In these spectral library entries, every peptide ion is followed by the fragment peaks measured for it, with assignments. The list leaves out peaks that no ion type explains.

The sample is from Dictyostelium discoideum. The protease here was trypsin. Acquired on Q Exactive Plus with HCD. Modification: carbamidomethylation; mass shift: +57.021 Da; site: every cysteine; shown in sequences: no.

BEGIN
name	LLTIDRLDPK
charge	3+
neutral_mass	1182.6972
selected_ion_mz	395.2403
129.103 (206) <y1-18>
130.087 (91) <y1-17>
147.113 (186) <y1>
187.144 (99) <int(LT-28)>
197.129 (12) <int(LT-18)>
199.181 (439) <a2>
215.139 (51) <int(LT)>
226.155 (142) <y2-18>
227.139 (19) <y2-17>
227.176 (167) <b2>
244.166 (999) <y2>
328.225 (20) <b3>
385.219 (58) <int(IDR)>
389.238 (19) <precursor-18^3+>
461.772 (132) <b8-18^2+>
470.778 (23) <b8^2+>
479.273 (197) <y8^2+>
486.267 (41) <int(TIDR)>
500.246 (64) <int(DRLD)>
535.815 (63) <y9^2+>
END
Match probability: 0.98

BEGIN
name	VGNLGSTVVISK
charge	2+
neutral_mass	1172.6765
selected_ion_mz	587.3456
129.102 (294) <a2>
130.087 (82) <y1-17>
147.113 (179) <y1>
157.097 (210) <b2>
171.113 (62) <int(LG)>
172.072 (90) <int(GN)>
183.113 (86) <int(TV-18)>
200.139 (202) <int(NL-28)>
201.123 (58) <int(TV)>
216.135 (64) <y2-18>
228.135 (116) <int(NL)>
234.145 (404) <y2>
270.146 (48) <int(STV-18)>
271.140 (639) <b3>
285.157 (55) <int(GNL)>
288.156 (44) <int(STV)>
300.192 (42) <int(TVV)>
345.178 (112) <int(GSTV)>
347.230 (292) <y3>
356.229 (285) <a4>
384.224 (275) <b4>
387.224 (40) <y8-17^2+>
446.298 (156) <y4>
509.303 (57) <y10^2+>
545.367 (56) <y5>
578.340 (170) <precursor-18^2+>
646.418 (111) <y6>
733.445 (174) <y7>
790.468 (999) <y8>
903.553 (151) <y9>
940.557 (57) <b10>
1017.605 (57) <y10>
1074.621 (115) <y11>
END
Match probability: 0.99

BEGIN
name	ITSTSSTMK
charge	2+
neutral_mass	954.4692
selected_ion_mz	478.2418
129.102 (270) <y1-18>
147.113 (97) <y1>
187.144 (510) <a2>
215.139 (474) <b2>
278.156 (61) <y2>
469.237 (91) <precursor-18^2+>
654.312 (101) <y6>
741.343 (999) <y7>
842.397 (519) <y8>
END
Match probability: 0.99

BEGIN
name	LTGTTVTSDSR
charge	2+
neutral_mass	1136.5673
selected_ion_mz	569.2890
131.081 (28) <int(TG-28)>
158.092 (70) <y1-17>
159.075 (81) <int(TG)>
173.129 (202) <int(TV-28)>
175.118 (129) <y1>
187.144 (493) <a2>
197.128 (125) <b2-18>
201.123 (33) <int(TV)>
215.139 (416) <b2>
242.113 (117) <int(TGT-18)>
245.123 (78) <y2-17>
254.150 (130) <b3-18>
260.123 (25) <int(TGT)>
262.151 (999) <y2>
355.196 (25) <b4-18>
373.209 (39) <b4>
374.181 (28) <y7-18^2+>
377.178 (33) <y3>
456.246 (38) <b5-18>
464.209 (161) <y4>
474.256 (30) <b5>
503.748 (31) <y10-18^2+>
512.752 (34) <y10^2+>
555.312 (75) <b6-18>
560.286 (350) <precursor-18^2+>
565.258 (621) <y5>
573.324 (39) <b6>
664.328 (400) <y6>
761.408 (24) <b8>
765.373 (449) <y7>
866.426 (78) <y8>
876.435 (31) <b9>
905.431 (44) <y9-18>
923.444 (918) <y9>
1024.496 (183) <y10>
END
Match probability: 0.99